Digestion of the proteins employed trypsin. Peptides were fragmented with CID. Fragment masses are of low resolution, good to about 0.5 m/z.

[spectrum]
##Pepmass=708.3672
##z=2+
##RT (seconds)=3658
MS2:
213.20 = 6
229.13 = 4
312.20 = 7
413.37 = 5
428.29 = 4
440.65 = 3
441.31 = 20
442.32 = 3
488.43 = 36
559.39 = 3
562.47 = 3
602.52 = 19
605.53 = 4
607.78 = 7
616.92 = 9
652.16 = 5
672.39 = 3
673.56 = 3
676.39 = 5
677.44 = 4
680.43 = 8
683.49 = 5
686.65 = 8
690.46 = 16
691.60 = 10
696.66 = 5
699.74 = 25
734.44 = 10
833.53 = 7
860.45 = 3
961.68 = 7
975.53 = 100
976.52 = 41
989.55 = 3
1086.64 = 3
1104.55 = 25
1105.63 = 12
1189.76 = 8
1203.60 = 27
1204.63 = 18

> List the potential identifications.
IVVEPSDASEIEK
Chance of being right: 99%
Other contenders: -

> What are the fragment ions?
ion	m/z
b2+	213.20
b3+	312.20
a4+	413.37
b4+	441.31
b4+ isotope	442.32
y9++	488.43
y11++	602.52
y5+	605.53
y6+	676.39
y8-H2O+	860.45
y9+	975.53
y9+ isotope	976.52
y10-H2O+	1086.64
y10+	1104.55
y10+ isotope	1105.63
y11+	1203.60
y11+ isotope	1204.63

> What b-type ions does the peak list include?
b2, b3 and b4.